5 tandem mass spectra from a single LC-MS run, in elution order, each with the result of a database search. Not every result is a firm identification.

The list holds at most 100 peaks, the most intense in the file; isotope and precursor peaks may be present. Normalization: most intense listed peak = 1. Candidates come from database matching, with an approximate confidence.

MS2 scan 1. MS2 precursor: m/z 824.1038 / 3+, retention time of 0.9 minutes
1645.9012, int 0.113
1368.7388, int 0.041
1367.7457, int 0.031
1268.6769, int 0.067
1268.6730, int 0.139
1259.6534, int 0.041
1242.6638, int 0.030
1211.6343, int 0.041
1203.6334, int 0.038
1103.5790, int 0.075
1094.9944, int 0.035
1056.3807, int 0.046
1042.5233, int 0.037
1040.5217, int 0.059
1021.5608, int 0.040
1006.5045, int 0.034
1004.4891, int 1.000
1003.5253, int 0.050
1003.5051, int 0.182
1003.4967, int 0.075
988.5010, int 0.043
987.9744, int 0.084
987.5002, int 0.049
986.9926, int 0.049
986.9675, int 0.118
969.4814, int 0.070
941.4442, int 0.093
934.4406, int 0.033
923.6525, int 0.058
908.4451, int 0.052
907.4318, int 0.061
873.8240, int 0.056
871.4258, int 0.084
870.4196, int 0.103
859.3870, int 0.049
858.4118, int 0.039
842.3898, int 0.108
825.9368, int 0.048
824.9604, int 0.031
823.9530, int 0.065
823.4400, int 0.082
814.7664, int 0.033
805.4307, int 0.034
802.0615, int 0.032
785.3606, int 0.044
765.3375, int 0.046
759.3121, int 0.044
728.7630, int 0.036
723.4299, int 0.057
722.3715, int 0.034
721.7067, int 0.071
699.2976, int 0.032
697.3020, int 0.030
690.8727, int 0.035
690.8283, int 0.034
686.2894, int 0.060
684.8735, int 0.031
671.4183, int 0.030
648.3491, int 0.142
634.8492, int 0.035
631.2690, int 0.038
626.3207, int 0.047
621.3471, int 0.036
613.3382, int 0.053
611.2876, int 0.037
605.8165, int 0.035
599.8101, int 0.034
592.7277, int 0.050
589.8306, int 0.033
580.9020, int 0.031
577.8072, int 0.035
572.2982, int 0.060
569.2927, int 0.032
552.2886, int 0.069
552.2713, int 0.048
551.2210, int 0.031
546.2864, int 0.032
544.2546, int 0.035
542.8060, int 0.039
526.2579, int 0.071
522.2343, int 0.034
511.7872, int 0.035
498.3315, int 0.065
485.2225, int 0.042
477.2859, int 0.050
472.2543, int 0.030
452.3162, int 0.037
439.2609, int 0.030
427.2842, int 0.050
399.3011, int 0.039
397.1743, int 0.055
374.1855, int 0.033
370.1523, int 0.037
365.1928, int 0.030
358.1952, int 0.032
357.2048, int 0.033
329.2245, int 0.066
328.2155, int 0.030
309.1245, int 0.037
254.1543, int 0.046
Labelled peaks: 648.3491 [y5]; 907.4318 [y7]; 1004.4891 [y8]; 1103.5790 [y9]; 552.2886 [y9++]; 1259.6534 [y11]; 986.9926 [y18++]; 427.2842 [b4]; 498.3315 [b5]; 723.4299 [b7]; 1211.6343 [b12]; 1268.6730 [b13]; 1367.7457 [b14]; 358.1952 [y3-NH3]; 399.3011 [a4]; 987.5002 [y18++ iso1]; 1368.7388 [b14 iso1]
Candidate: TLIVAPQTAGC(+57.02)VGVVPMQC(+57.02)LQ(+0.98)VK, 0.45
Measured neutral mass: 2469.290 Da

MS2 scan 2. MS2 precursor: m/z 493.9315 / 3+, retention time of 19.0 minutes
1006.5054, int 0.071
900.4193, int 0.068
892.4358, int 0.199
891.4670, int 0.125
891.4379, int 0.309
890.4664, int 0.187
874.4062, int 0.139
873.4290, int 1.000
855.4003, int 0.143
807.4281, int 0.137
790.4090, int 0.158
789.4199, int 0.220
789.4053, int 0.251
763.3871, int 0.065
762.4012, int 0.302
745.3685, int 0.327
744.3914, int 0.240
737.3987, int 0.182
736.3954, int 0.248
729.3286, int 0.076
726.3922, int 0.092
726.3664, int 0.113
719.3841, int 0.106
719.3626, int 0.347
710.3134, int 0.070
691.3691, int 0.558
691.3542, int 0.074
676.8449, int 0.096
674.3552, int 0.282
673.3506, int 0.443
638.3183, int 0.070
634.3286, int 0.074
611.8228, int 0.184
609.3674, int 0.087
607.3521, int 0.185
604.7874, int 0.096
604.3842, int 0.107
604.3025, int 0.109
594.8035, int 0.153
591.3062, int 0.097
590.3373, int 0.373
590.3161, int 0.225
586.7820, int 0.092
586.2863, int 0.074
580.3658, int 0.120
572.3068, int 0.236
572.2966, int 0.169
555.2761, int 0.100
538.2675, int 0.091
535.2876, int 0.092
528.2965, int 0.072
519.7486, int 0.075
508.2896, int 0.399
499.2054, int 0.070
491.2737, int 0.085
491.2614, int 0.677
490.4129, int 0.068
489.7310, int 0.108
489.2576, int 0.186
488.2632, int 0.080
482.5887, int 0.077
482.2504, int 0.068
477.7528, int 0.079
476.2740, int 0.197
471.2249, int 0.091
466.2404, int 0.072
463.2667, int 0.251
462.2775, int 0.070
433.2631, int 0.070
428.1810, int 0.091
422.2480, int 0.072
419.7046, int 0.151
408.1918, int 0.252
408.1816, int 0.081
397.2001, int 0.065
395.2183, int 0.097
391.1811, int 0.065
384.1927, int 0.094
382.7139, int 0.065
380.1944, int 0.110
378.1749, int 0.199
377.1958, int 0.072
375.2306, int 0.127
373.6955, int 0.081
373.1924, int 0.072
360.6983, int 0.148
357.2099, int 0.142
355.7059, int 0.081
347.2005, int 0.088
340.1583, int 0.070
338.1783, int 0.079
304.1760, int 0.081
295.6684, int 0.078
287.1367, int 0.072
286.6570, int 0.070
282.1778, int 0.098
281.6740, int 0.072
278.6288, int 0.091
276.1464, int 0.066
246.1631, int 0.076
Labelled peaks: none made
Candidate: not identified
Measured neutral mass: 1478.773 Da

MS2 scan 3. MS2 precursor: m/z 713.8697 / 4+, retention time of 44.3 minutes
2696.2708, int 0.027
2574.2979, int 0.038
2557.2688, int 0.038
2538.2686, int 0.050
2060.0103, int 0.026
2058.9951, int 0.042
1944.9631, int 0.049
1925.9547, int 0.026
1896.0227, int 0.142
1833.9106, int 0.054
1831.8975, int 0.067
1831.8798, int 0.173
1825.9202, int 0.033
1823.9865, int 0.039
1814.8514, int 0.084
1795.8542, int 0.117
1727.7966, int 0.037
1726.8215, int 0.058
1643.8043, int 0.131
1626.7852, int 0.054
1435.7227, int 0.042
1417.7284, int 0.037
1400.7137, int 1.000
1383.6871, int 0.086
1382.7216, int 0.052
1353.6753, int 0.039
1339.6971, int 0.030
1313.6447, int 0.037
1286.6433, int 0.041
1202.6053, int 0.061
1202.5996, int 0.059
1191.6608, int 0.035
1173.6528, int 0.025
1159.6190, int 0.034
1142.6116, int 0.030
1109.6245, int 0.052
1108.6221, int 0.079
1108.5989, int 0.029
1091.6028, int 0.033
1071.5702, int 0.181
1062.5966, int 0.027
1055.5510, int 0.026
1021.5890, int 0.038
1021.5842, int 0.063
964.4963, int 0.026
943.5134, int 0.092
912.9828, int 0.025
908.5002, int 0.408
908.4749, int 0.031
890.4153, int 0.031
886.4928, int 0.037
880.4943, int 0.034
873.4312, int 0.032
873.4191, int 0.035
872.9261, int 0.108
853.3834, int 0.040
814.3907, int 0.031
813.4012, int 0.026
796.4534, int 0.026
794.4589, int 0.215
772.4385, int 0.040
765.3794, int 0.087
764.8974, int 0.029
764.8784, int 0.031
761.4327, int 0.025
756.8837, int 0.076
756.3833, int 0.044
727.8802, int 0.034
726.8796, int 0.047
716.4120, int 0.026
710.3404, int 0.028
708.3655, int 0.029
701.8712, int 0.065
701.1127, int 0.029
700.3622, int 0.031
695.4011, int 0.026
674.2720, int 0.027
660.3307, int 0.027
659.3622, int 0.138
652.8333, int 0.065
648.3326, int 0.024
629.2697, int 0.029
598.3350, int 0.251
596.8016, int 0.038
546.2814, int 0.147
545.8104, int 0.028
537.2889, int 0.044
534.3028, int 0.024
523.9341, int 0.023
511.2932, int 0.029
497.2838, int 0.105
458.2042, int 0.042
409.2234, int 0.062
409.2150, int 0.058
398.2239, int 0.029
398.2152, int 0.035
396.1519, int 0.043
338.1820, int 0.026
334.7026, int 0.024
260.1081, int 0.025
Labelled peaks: 338.1820 [y2]; 409.2234 [y3]; 546.2814 [y4]; 659.3622 [y5]; 772.4385 [y6]; 886.4928 [y7]; 943.5134 [y8]; 1071.5702 [y9]; 1202.6053 [y10]; 1400.7137 [y12]; 765.3794 [y13++]; 1643.8043 [y14]; 872.9261 [y15++]; 1831.8798 [y16]; 1944.9631 [y17]; 2058.9951 [y18]; 398.2152 [b3]; 497.2838 [b4]; 598.3350 [b5]; 695.4011 [b6]; 794.4589 [b7]; 908.5002 [b8]; 1021.5842 [b9]; 511.2932 [b9++]; 1108.6221 [b10]; 726.8796 [b13++]; 1339.6971 [b24++]; 1286.6433 [y11-NH3]; 1382.7216 [y12-H2O]; 1383.6871 [y12-NH3]; 756.3833 [y13-H2O++]; 1626.7852 [y14-NH3]; 813.4012 [y14-H2O++]; 1726.8215 [y15-H2O]; 1727.7966 [y15-NH3]; 1814.8514 [y16-NH3]; 2574.2979 [y23-H2O]; 1091.6028 [b10-NH3]; 545.8104 [b10-H2O++]; 1191.6608 [b11-H2O]; 1435.7227 [b13-NH3]; 260.1081 [internal MQ]; 458.2042 [internal PTMQ]; 629.2697 [internal PTMQGN]; 756.8837 [y13-H2O++ iso1]; 873.4312 [y15++ iso1]; 1109.6245 [b10 iso1]; 2060.0103 [y18 iso1]
Candidate: FIHVTPVNLSTNQ(+0.98)PTMQGNIIHAYR, 0.95; alternatively FIHVTPVNLSTN(+0.98)QPTMQGNIIHAYR, 0.05
The fragments leave the site open.
Taxon: Chryseobacterium nematophagum
Measured neutral mass: 2851.450 Da

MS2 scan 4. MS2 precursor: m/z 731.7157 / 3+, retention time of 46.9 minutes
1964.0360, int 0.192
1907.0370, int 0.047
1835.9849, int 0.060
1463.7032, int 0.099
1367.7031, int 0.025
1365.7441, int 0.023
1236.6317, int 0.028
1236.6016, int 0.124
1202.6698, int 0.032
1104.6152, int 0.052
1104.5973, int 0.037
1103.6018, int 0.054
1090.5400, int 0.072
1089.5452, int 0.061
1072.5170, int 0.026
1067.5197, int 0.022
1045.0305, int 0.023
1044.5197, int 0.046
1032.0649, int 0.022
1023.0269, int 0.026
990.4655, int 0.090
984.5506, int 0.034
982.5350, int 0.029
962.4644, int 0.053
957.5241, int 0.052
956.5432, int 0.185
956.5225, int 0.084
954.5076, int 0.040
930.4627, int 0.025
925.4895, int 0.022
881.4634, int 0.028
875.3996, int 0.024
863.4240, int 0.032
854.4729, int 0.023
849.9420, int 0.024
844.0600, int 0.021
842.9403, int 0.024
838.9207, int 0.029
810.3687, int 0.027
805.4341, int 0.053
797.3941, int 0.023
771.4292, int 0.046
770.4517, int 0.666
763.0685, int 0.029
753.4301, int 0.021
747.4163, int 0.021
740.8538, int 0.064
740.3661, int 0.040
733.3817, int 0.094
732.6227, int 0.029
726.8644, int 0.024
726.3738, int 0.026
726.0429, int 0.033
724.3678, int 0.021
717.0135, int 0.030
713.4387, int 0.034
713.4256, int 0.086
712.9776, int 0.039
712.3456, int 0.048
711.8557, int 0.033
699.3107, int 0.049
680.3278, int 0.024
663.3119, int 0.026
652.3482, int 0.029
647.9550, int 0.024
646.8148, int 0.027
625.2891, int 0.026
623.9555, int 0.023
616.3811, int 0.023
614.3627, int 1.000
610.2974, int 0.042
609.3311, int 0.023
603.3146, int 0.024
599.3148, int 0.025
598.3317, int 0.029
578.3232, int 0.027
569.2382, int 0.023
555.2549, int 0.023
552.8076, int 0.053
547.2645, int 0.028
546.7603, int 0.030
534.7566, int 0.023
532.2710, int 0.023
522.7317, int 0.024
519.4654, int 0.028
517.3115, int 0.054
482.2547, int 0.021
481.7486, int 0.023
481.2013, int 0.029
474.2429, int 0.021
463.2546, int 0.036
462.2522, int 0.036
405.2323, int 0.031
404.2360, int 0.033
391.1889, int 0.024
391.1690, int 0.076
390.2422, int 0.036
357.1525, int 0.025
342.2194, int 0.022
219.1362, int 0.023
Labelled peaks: 517.3115 [y4]; 614.3627 [y5]; 713.4256 [y6]; 770.4517 [y7]; 956.5225 [y8]; 1103.6018 [y9]; 1202.6698 [y10]; 1365.7441 [y11]; 747.4163 [y12++]; 854.4729 [y14++]; 1835.9849 [y15]; 1907.0370 [y16]; 1964.0360 [y17]; 982.5350 [y17++]; 357.1525 [b4]; 699.3107 [b7]; 990.4655 [b9]; 1089.5452 [b10]; 1236.6016 [b11]; 711.8557 [b12++]; 740.3661 [b13++]; 753.4301 [y7-NH3]; 810.3687 [b8-NH3]; 1072.5170 [b10-NH3]; 610.2974 [b11-NH3++]; 962.4644 [a9]; 957.5241 [y8 iso1]; 1090.5400 [b10 iso1]; 1104.5973 [y9 iso1]
Candidate: NNGAQVN(+0.98)KYVFWGVPITQR at M+1, 0.90
Measured neutral mass: 2192.125 Da (M+1 peak)

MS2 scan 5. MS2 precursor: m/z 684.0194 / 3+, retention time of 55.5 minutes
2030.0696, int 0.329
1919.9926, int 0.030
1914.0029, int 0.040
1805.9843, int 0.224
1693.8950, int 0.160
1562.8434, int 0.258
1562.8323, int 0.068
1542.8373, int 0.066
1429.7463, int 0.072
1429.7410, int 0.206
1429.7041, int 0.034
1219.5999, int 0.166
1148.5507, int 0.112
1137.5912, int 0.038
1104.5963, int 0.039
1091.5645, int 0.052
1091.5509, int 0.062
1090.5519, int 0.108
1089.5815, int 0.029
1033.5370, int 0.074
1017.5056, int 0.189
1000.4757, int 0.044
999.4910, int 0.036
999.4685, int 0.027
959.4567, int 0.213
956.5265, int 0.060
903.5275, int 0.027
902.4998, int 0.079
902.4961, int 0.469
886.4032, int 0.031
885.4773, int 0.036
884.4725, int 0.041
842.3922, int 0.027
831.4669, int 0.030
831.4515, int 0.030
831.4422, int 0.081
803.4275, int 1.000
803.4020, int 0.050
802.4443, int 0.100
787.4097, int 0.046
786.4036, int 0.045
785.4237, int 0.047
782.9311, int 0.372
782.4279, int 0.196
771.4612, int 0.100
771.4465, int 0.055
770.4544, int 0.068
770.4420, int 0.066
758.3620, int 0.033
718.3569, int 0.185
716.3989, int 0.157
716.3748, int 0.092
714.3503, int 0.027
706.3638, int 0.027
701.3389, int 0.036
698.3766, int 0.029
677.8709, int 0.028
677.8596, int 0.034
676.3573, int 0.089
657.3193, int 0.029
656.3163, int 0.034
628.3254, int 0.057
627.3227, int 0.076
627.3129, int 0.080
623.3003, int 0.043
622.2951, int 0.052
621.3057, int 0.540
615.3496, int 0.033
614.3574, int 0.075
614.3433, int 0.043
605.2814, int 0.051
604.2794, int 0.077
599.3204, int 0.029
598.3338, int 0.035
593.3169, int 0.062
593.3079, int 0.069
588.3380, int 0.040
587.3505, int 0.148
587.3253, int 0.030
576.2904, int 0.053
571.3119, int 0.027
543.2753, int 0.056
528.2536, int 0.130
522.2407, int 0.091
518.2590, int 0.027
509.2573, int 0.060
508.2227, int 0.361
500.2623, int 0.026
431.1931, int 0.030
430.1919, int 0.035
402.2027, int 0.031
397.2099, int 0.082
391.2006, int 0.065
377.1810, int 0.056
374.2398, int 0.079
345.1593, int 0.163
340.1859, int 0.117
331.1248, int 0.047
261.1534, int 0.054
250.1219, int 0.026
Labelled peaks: 261.1534 [y2]; 374.2398 [y3]; 587.3505 [y5]; 716.3989 [y6]; 803.4275 [y7]; 902.4961 [y8]; 1033.5370 [y9]; 1090.5519 [y10]; 1219.5999 [y11]; 1429.7410 [y13]; 1542.8373 [y14]; 345.1593 [b3]; 508.2227 [b4]; 621.3057 [b5]; 718.3569 [b6]; 831.4422 [b7]; 1017.5056 [b9]; 1148.5507 [b10]; 785.4237 [y7-H2O]; 786.4036 [y7-NH3]; 884.4725 [y8-H2O]; 706.3638 [y13-H2O++]; 604.2794 [b5-NH3]; 701.3389 [b6-NH3]; 999.4910 [b9-H2O]; 1000.4757 [b9-NH3]; 593.3079 [a5]; 331.1248 [internal SQ(+0.98)N]; 340.1859 [internal PIE]; 377.1810 [internal VNY]; 391.2006 [internal NYI]; 397.2099 [internal PIEG]; 430.1919 [internal VSQ(+0.98)N]; 431.1931 [internal IEGM]; 627.3129 [internal PIEGMV]; 605.2814 [b5-NH3 iso1]; 787.4097 [y7-NH3 iso1]; 885.4773 [y8-H2O iso1]; 1091.5509 [y10 iso1]; 1091.5645 [y10 iso1]
Candidate: MVNYIPIEGMVSQ(+0.98)NVLNK, 0.75; alternatively MVNYIPIEGMVSQN(+0.98)VLNK, 0.25
The fragments leave the site open.
Measured neutral mass: 2049.036 Da

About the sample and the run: The specimen is from Chryseobacterium nematophagum. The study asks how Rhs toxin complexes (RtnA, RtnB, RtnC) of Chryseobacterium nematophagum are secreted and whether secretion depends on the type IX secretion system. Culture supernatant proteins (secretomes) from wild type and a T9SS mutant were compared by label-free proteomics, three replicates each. Sample details: material: culture supernatant (secreted proteins); genotype: wild type; time: overnight culture; extract: TCA precipitation. Proteins were subjected to digestion with trypsin. MS used: timsTOF HT.